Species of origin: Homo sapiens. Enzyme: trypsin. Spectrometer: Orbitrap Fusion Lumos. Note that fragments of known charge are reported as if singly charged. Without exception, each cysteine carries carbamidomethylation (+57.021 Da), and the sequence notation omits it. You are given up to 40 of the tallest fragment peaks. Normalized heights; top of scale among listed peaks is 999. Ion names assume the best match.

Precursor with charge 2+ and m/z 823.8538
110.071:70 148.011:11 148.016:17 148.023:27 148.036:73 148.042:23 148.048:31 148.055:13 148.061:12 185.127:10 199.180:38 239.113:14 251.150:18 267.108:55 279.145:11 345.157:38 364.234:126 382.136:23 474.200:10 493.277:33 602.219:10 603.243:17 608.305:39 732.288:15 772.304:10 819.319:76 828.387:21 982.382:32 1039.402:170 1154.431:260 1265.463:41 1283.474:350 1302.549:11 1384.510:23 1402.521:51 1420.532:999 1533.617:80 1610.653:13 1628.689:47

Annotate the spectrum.
m/z 185.127: y1
m/z 345.157: y2
m/z 474.200: y3
m/z 603.243: y4
m/z 732.288: y5
m/z 819.319: y6
m/z 982.382: y7
m/z 1039.402: y8
m/z 1154.431: y9
m/z 1283.474: y10
m/z 1420.532: y11
m/z 1533.617: y12
m/z 364.234: b3
m/z 493.277: b4
m/z 608.305: b5
m/z 828.387: b7
m/z 1302.549: b11
m/z 1265.463: y10-H2O
m/z 1402.521: y11-H2O
m/z 199.180: a2
m/z 239.113: int HE-CO
m/z 251.150: int IH
m/z 267.108: int HE
m/z 382.136: int HED
m/z 110.071: imm(H)

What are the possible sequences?
IIHEDGYSEEECR(+10) (confident, 99%)

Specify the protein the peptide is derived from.
Guanine nucleotide-binding protein G(i) subunit alpha-2 (GNAI2, P04899), residues 55 to 67.